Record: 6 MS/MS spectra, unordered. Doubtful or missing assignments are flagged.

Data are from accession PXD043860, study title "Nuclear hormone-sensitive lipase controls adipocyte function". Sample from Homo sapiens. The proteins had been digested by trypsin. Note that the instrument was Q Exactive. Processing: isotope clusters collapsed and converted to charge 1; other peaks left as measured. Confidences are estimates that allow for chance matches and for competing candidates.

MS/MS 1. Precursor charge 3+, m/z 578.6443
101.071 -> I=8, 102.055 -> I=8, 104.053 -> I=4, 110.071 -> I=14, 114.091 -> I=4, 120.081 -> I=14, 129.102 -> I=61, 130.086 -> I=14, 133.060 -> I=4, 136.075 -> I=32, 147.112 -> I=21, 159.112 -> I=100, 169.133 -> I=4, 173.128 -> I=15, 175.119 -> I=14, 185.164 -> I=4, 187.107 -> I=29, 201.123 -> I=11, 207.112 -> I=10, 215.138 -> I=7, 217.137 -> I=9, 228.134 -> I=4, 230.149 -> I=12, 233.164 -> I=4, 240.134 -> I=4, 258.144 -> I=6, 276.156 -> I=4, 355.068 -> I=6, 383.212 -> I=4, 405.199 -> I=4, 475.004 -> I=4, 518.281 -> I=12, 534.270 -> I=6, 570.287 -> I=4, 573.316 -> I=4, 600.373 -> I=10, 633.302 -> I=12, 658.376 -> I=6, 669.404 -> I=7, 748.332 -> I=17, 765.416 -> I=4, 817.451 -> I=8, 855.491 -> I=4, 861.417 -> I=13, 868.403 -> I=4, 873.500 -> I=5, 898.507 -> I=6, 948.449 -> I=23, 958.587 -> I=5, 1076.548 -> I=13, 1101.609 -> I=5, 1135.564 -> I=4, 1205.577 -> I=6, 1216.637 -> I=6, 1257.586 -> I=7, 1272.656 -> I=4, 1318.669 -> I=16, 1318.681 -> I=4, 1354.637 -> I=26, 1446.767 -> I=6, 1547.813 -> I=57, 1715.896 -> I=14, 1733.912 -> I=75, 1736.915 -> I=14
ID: SVTKLEKSIDDLEEK (almost certain)
Monoisotopic mass: 1732.9095 Da
Cleavages seen: 13 of 14
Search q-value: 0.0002
Peak annotations: 147.112 (y1), 276.156 (y2), 405.199 (y3), 518.281 (y4), 633.302 (y5), 748.332 (y6), 861.417 (y7), 948.449 (y8), 1076.548 (y9), 1205.577 (y10), 1318.669 (y11), 1446.767 (y12), 1547.813 (y13), 187.107 (b2), 658.376 (b6), 873.500 (b8), 1101.609 (b10), 1216.637 (b11), 129.102 (y1-H2O), 130.086 (y1-NH3), 258.144 (y2-H2O), 855.491 (b8-H2O), 159.112 (a2), 1733.912 (prec), 173.128 (VT-CO internal), 201.123 (VT internal), 230.149 (TK internal), 102.055 (immonium E)

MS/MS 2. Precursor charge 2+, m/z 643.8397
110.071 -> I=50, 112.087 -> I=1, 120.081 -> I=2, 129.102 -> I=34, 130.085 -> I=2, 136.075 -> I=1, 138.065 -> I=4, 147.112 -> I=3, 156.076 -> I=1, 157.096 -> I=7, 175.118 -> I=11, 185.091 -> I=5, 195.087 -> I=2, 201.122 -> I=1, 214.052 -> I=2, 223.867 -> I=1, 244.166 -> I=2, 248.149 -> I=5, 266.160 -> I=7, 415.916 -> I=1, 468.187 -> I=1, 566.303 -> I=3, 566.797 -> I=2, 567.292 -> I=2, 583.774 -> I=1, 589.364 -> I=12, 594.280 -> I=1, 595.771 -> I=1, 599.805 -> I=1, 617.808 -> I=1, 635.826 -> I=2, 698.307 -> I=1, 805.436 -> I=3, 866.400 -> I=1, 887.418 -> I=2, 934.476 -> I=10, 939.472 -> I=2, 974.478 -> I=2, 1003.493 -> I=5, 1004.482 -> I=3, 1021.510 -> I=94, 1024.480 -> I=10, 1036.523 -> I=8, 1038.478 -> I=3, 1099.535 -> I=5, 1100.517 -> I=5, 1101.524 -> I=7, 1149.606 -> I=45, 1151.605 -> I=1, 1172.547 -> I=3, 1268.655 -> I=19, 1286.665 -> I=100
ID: HKSETDTSLIR (almost certain)
Monoisotopic mass: 1285.6626 Da
Cleavages seen: 6 of 10
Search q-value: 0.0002
Protein's organism: Homo sapiens
Peak annotations: 175.118 (y1), 589.364 (y5), 805.436 (y7), 934.476 (y8), 1021.510 (y9), 1149.606 (y10), 266.160 (b2), 698.307 (b6), 1003.493 (y9-H2O), 1004.482 (y9-NH3), 566.303 (y10-H2O(2+)), 566.797 (y10-NH3(2+)), 248.149 (b2-H2O), 1286.665 (prec), 201.122 (SL internal), 110.071 (immonium H), 112.087 (immonium R-NH3)

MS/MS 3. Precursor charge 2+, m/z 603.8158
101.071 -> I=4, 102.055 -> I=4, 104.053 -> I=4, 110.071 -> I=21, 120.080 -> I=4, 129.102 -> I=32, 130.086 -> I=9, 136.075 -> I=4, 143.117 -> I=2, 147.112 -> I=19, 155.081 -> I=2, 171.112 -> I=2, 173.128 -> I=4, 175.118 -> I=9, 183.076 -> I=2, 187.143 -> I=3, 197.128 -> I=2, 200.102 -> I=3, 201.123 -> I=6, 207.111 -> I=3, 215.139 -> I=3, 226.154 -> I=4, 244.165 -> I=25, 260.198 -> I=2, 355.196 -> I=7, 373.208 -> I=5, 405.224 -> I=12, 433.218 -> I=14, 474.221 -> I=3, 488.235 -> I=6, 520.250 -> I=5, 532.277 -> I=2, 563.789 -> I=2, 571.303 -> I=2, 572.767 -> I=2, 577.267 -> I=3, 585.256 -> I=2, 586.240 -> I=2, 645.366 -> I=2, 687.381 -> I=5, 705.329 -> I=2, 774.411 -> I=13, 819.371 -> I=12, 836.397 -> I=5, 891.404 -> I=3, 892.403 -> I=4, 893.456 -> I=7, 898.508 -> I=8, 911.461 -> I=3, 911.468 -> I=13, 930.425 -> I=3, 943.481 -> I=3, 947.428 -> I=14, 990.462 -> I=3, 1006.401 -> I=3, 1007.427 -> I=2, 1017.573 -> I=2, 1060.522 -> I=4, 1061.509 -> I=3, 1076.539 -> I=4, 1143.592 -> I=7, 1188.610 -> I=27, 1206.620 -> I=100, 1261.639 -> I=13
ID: (pyro)-QALHSGQNQLK (almost certain)
Monoisotopic mass: 1205.6153 Da
Cleavages seen: 9 of 10
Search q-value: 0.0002
Protein's organism: Homo sapiens
Peak annotations: 147.112 (y1), 260.198 (y2), 687.381 (y6), 774.411 (y7), 911.468 (y8), 183.076 (b2), 433.218 (b4), 520.250 (b5), 577.267 (b6), 705.329 (b7), 819.371 (b8), 947.428 (b9), 474.221 (b9(2+)), 1060.522 (b10), 129.102 (y1-H2O), 130.086 (y1-NH3), 893.456 (y8-H2O), 155.081 (a2), 405.224 (a4), 1206.620 (prec), 101.071 (immonium Q), 110.071 (immonium H)

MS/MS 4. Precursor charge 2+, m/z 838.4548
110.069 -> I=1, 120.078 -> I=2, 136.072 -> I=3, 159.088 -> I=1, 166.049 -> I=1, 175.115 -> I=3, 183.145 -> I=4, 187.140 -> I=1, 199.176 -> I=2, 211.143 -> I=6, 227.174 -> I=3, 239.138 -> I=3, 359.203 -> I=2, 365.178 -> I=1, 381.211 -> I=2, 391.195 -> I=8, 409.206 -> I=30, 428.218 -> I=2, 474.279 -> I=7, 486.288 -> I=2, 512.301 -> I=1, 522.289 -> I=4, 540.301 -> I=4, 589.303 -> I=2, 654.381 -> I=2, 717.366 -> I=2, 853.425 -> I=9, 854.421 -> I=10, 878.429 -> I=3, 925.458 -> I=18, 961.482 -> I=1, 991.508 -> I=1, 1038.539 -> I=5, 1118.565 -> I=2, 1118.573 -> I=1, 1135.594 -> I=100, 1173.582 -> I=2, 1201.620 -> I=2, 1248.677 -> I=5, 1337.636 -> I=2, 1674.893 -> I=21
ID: EIQGLFDELRAKEK (about even)
Peak annotations: 1135.594 (y9), 1248.677 (y10), 428.218 (b4), 1201.620 (b10), 1118.573 (y9-NH3), 120.078 (immonium F)

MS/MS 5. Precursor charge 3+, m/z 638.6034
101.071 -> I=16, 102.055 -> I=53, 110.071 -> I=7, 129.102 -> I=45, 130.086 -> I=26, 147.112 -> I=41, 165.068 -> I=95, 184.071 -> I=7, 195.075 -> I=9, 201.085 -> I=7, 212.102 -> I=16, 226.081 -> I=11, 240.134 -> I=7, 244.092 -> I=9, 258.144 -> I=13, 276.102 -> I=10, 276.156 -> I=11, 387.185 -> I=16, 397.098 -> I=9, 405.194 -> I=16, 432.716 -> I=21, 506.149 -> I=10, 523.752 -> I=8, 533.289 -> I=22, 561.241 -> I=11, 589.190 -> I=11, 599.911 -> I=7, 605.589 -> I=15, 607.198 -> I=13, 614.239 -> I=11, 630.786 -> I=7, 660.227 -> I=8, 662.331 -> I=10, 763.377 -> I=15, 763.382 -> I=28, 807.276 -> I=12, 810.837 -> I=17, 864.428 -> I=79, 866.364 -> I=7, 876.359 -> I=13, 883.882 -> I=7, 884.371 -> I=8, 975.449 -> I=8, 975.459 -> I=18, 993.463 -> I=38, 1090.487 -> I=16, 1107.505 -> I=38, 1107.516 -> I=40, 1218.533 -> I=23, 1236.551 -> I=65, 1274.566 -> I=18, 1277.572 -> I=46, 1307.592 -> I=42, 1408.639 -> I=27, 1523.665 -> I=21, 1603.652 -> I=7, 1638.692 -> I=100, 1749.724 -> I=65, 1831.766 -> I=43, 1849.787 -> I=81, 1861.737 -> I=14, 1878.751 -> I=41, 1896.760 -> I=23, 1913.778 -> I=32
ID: M(ox)QNDTAENETTEKEEK as its M+1 isotope (highly likely)
Monoisotopic mass: 1911.8004 Da
Cleavages seen: 14 of 15
Peak annotations: 147.112 (y1), 276.156 (y2), 405.194 (y3), 533.289 (y4), 662.331 (y5), 763.382 (y6), 864.428 (y7), 432.716 (y7(2+)), 993.463 (y8), 1107.516 (y9), 1236.551 (y10), 1307.592 (y11), 1408.639 (y12), 1523.665 (y13), 276.102 (b2), 129.102 (y1-H2O), 130.086 (y1-NH3), 258.144 (y2-H2O), 387.185 (y3-H2O), 975.459 (y8-H2O), 1090.487 (y9-NH3), 1218.533 (y10-H2O), 810.837 (y14-NH3(2+)), 212.102 (b2-CH4SO), 589.190 (b5-NH3), 660.227 (b6-NH3), 101.071 (immonium Q), 102.055 (immonium E)

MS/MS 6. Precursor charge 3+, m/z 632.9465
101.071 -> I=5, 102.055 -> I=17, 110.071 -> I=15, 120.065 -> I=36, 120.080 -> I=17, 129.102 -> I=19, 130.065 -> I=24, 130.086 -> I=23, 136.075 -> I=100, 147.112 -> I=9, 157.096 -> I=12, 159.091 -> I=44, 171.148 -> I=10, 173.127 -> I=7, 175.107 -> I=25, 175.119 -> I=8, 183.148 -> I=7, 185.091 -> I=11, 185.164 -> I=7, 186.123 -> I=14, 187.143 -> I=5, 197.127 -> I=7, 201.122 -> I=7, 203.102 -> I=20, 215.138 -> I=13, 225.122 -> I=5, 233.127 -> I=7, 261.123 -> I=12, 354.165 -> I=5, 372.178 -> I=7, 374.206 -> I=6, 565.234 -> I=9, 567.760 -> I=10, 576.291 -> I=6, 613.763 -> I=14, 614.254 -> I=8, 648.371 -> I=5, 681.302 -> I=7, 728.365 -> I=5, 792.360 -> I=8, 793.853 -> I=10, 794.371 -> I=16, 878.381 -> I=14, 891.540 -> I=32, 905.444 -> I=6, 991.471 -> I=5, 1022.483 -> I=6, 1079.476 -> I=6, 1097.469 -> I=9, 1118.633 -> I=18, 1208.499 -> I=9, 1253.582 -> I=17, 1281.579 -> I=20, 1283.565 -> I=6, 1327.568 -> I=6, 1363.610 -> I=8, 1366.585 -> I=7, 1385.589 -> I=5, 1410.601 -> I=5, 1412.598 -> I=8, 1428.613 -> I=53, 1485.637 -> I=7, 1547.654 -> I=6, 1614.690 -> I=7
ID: TTEEALHASHGFM(ox)WYT (highly likely)
Monoisotopic mass: 1895.8148 Da
Cleavages seen: 6 of 15
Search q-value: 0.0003
Protein's organism: Homo sapiens
Peak annotations: 120.065 (y1), 203.102 (b2), 567.760 (b11(2+)), 1281.579 (b12), 1428.613 (b13), 1614.690 (b14), 102.055 (y1-H2O), 1547.654 (y13-H2O), 185.091 (b2-H2O), 1410.601 (b13-H2O), 175.107 (a2), 1253.582 (a12), 110.071 (immonium H), 120.080 (immonium F), 136.075 (immonium Y), 159.091 (immonium W)